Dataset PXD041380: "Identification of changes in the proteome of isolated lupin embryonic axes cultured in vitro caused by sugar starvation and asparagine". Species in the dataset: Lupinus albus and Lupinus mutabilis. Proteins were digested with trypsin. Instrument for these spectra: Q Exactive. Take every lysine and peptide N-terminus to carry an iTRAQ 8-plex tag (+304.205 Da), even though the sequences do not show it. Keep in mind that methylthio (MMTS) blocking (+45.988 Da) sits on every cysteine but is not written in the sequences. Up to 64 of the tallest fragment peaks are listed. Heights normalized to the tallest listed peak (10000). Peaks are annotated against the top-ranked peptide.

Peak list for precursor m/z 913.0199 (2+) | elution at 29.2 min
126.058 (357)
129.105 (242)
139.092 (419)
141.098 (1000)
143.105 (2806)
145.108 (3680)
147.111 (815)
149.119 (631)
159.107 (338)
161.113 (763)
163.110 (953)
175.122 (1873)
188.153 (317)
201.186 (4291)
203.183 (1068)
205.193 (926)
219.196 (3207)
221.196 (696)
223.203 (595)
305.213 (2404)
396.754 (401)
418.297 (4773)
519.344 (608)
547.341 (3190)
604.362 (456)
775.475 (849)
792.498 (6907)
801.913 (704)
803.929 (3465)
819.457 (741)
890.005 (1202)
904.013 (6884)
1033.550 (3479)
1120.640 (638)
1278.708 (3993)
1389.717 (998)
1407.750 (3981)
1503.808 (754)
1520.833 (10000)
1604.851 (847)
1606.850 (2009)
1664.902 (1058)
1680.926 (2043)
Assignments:
mz,ion
175.122,y_1
305.213,tag ion
418.297,b_1
519.344,a_2
547.341,b_2
604.362,b_3
775.475,y_4-NH3
792.498,y_4
819.457,b_5
904.013,precursor-H2O²⁺
1033.550,b_7
1120.640,y_7
1278.708,y_9
1407.750,y_10
Candidate: LEGTNVDQGKR [99%]
Chemical formula: C63[13C]14H133N23[15N]2O25
Share of listed intensity explained: 47%
Order not shown by the fragments: V6-D7, Q8-K10